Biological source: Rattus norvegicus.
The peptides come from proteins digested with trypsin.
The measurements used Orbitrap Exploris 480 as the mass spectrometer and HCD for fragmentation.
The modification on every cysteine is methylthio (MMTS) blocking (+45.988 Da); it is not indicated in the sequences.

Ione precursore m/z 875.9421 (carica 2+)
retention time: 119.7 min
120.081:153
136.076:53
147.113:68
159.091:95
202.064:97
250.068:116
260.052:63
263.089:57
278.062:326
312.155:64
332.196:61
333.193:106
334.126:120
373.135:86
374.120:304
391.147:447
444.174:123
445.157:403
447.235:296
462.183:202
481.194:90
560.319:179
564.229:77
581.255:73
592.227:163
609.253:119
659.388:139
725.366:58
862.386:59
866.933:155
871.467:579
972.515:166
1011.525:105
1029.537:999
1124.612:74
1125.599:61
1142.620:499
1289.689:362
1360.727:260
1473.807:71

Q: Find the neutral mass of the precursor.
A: 1749.870 Da. Working: subtract the proton mass 1.00728 from the m/z, then multiply by 2.

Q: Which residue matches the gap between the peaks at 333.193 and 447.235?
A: Difference 114.042, in line with asparagine (N) (residue mass 114.043).

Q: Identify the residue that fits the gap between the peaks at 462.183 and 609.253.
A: The residue mass of phenylalanine (F) is 147.068, which matches the gap of 147.070.

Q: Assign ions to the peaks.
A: imm F 120.081, y1 147.113, imm W 159.091, a2 250.068, b2-H2O 260.052, internal CL 263.089, b2 278.062, internal PDV 312.155, internal LAF 332.196, y2 333.193, internal CLA 334.126, b3-H2O 373.135, b3-NH3 374.120, b3 391.147, b4-H2O 444.174, b4-NH3 445.157, y3 447.235, b4 462.183, internal CLAF 481.194, y4 560.319, a5 581.255, b5-NH3 592.227, b5 609.253, y5 659.388, internal PDVINW 725.366, p-H2O^2+ 866.933, y7 871.467, y8 972.515, y9-H2O 1011.525, y9 1029.537, y10-H2O 1124.612, y10-NH3 1125.599, y10 1142.620, y11 1289.689, y12 1360.727, y13 1473.807

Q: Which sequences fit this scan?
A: QCLAFLGTPDVINWK
Conf.: 0.99

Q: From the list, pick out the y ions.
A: y1, y2, y3, y4, y5, y7, y8, y9, y10, y11, y12 and y13.

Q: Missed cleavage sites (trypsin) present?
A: Missed cleavages: none.

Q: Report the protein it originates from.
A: Glycine N-acyltransferase-like protein (Glyatl1, B1H250), residues 84 to 98.